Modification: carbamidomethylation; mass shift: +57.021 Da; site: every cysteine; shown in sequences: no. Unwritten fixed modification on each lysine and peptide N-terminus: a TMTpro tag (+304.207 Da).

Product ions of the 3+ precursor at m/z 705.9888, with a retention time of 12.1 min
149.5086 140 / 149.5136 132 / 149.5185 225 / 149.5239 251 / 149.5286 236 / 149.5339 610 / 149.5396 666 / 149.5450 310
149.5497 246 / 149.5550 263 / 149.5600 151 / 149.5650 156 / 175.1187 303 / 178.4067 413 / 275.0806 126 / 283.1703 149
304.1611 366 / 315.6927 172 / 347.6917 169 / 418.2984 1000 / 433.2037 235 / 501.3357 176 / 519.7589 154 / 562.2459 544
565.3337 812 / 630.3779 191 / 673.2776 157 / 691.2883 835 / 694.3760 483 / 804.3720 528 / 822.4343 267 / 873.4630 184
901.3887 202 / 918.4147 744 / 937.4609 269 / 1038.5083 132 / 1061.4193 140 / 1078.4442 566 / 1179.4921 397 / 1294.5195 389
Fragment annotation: [(175.12, "y1"), (304.16, "y2"), (433.20, "y3"), (562.25, "y4"), (691.29, "y5"), (804.37, "y6"), (918.41, "y7"), (1078.44, "y8"), (1179.49, "y9"), (1294.52, "y10"), (418.30, "b1"), (565.33, "b2"), (694.38, "b3"), (822.43, "b4"), (937.46, "b5"), (1038.51, "b6"), (673.28, "y5-H2O"), (901.39, "y7-NH3"), (1061.42, "y8-NH3"), (501.34, "b2-CH4SO"), (630.38, "b3-CH4SO"), (873.46, "b5-CH4SO"), (275.08, "internal CN")]
Candidate: LM(+15.99)EQDTCNLEEEER (0.99)
Elemental formula: C78[13C]7H139N21[15N]2O35S2
Theoretical neutral mass: 2114.9421 Da
Explained intensity: 67%
Cleavages seen: 13 of 13
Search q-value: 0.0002

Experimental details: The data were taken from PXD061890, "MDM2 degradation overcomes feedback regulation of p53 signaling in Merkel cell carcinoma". The sample material stems from Homo sapiens. Enzyme used for proteolysis: trypsin. Acquired on Orbitrap Fusion Lumos with HCD.